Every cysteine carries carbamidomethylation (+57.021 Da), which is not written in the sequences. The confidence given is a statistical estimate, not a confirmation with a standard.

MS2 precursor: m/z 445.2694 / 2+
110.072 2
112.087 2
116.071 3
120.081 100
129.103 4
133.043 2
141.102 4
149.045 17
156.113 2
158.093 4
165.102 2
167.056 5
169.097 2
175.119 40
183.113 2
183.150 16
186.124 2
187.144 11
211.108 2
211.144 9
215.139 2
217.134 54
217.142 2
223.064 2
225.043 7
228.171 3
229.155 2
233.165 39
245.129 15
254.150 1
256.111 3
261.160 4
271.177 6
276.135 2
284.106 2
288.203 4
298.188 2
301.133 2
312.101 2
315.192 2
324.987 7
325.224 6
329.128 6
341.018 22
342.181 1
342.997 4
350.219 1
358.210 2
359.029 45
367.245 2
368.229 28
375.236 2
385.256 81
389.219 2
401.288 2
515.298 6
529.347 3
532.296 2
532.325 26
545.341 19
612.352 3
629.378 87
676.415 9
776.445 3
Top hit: IFPFPIR
Probability: 0.99
PTMs: none; Formula: C46H68N10O8; Calculated mass: 888.5222 Da; Mass error: +2.3 ppm; Explained intensity: 71%; Cleavages seen: 6 of 6; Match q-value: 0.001; Protein match: C-X-C motif chemokine 15 (Cxcl15, Q9WVL7); Precursor neutral mass: 888.524 Da; Order not shown by the fragments: none
Assignments:
112.087 R-NH3 immonium
120.081 F immonium
158.093 y1-NH3
175.119 y1
183.150 int(PI-CO)
211.144 int(PI)
217.134 int(FP-CO)
233.165 a2
245.129 int(FP)
261.160 b2
271.177 y2-NH3
288.203 y2
315.192 y5²⁺
342.181 int(PFP)
358.210 b3
367.245 y3-H2O
368.229 y3-NH3
385.256 y3
515.298 y4-NH3
532.325 y4
612.352 y5-NH3
629.378 y5
776.445 y6

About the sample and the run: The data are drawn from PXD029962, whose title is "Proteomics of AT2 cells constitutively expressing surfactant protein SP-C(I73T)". Biological source: Mus musculus. Digestion protease: trypsin. Setup: Q Exactive HF, HCD.